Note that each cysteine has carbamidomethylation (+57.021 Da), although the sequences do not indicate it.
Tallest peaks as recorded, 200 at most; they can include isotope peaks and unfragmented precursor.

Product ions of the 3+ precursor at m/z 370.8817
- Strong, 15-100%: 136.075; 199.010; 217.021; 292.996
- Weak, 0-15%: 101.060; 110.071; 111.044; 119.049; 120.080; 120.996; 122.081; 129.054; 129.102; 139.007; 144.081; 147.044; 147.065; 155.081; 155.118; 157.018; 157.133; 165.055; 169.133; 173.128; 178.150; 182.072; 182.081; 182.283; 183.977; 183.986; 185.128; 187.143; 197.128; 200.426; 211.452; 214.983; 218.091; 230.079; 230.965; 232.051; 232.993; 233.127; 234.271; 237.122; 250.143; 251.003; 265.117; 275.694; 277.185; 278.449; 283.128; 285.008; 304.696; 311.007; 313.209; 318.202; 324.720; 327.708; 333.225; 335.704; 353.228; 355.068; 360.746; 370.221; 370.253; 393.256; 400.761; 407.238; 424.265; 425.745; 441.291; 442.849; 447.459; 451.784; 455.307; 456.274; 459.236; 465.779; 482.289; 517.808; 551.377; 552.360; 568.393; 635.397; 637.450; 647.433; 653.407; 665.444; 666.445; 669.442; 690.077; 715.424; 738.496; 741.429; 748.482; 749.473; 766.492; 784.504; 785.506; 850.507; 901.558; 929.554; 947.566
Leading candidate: PVRAKITYY
Match confidence: near certain, 99%
Also possible: -
Elemental formula: C53H83N13O13 | Calculated monoisotopic mass: 1109.6233 Da | Error: -0.1 ppm | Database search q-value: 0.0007 | Protein: Protein ERGIC-53 (LMAN1, P49257) | Measured neutral mass: 1109.623 Da
Explained peaks: imm(Y) (136.075); b5+ (552.360); a6+ (637.450); b6-H2O+ (647.433); y1+ (182.081); b7+ (766.492); a7+ (738.496); b6+ (665.444); b7-H2O+ (748.482); b8+ (929.554); a8+ (901.558); b6++ (333.225); a2+ (169.133); b3+ (353.228); b4+ (424.265); b2+ (197.128); b8-H2O++ (456.274); b4-NH3+ (407.238); b6+ M+1 (666.445)

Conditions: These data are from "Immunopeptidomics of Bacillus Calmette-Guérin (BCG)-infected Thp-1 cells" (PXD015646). Sample conditions: organism: Homo sapiens infected with Mycobacterium bovis BCG; strain: THP-1; material: macrophage-like cells (PMA-differentiated); treatment: infection with BCG-GFP; extract: HLA class I-bound peptides (W6/32 immunoprecipitation); fraction: pooled odd HPLC fractions. These are peptides measured without any protease digest. Spectrometer: Orbitrap Fusion Lumos.